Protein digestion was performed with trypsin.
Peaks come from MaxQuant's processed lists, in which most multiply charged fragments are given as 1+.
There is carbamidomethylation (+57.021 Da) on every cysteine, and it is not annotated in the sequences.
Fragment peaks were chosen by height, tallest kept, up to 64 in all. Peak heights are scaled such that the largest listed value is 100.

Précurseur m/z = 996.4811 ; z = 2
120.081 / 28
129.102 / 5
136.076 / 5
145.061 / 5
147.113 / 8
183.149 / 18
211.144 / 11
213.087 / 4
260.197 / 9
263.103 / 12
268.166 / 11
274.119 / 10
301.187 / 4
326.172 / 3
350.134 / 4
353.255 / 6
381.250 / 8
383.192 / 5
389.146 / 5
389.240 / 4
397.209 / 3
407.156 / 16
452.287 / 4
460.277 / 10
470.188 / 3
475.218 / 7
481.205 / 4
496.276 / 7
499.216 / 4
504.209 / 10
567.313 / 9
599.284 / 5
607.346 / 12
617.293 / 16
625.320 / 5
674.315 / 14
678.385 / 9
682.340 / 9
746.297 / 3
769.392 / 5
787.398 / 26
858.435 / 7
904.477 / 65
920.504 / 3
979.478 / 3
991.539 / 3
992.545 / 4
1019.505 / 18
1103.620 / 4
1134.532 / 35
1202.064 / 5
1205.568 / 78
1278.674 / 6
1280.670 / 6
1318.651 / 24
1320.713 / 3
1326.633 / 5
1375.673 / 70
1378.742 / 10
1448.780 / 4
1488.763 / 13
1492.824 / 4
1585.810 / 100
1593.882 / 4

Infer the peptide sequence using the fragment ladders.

The precursor is at m/z 996.4811, its charge is 2+, and its neutral mass is 1990.948 Da.

y series, C-terminal residue first, counted from water plus a proton (19.018):
y1 147.113: +128.095 = K
y2 260.197: +113.084 = L/I
y3 389.240: +129.043 = E
y4 460.277: +71.037 = A
y5 607.346: +147.069 = F
y6 678.385: +71.039 = A
y8 904.477: +226.092 = a gap that fits E + P (order open)
y9 1019.505: +115.028 = D
y10 1134.532: +115.027 = D
y11 1205.568: +71.036 = A
y12 1318.651: +113.083 = L/I
y13 1375.673: +57.022 = G
y14 1488.763: +113.090 = L/I
y15 1585.810: +97.047 = P
Spacing between the final y ion and MH+: 406.14 = a gap of unknown composition

b series, reading in from the N-terminus, initial value a proton (1.007):
b2 145.061: +144.054 = a gap that fits G + S (order open)
b4 407.156: +262.095 = a gap that fits D + F, or M + M (order open)
b5 504.209: +97.053 = P
b6 617.293: +113.084 = L/I
b7 674.315: +57.022 = G
b8 787.398: +113.083 = L/I
b9 858.435: +71.037 = A

What the steps support is <144.054><262.095>PLGLADD<226.092>AFAELK; they leave the rest open. Read L as L or I.

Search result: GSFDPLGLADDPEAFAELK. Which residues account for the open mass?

GS accounts for the 144.054 gap (calc. 144.053).
FD accounts for the 262.095 gap (calc. 262.095).
PE accounts for the 226.092 gap (calc. 226.095).
Total: 1990.952 Da calculated, 1990.948 Da from the precursor.

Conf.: secure
Interpreted peaks: 1585.81 [y15]; 1205.57 [y11]; 1375.67 [y13]; 904.48 [y8]; 1134.53 [y10]; 120.08 [imm F]; 787.40 [b8]; 1318.65 [y12]; 183.15 [int(PL-28)]; 1019.51 [y9]; 407.16 [b4]; 617.29 [b6]; 674.32 [b7]; 1488.76 [y14]; 263.10 [int(FD)]; 607.35 [y5]; 268.17 [int(PLG)]; 211.14 [int(PL)]; 460.28 [y4]; 274.12 [b3-18]; 504.21 [b5]; 260.20 [y2]; 678.39 [y6]; 567.31 [int(PLGLAD)]; 381.25 [int(PLGL)]; 147.11 [y1]; 858.44 [b9]; 769.39 [b8-18]; 389.15 [b4-18]; 145.06 [b2]; 383.19 [int(DPLG)]; 599.28 [b6-18]; 129.10 [y1-18]; 452.29 [int(PLGLA)]; 389.24 [y3]; 213.09 [int(DP)]; 350.13 [int(SFD)]; 326.17 [int(DPL)]